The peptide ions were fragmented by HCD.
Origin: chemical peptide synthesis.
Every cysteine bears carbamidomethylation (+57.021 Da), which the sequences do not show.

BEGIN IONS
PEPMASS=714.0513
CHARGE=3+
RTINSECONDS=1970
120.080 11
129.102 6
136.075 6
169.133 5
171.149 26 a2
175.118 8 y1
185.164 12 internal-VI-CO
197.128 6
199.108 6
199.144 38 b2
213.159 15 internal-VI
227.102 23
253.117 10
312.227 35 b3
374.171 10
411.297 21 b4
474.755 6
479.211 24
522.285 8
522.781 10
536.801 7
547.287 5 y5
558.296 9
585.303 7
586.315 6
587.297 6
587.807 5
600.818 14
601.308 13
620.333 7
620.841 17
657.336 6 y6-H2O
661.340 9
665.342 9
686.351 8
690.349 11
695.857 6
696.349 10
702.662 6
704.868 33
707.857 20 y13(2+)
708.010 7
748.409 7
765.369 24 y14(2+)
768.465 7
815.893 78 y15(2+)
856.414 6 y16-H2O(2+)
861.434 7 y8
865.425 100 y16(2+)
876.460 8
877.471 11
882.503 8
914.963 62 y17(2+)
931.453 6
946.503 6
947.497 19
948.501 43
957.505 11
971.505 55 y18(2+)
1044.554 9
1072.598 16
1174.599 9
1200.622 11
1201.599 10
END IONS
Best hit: VVIVVTDGRPQDSVQDVSAR
Match probability: 0.99
Chemical formula: C90H154N28O32; Residues the ladder does not order: G8-D12, S13-Q15, D16-A19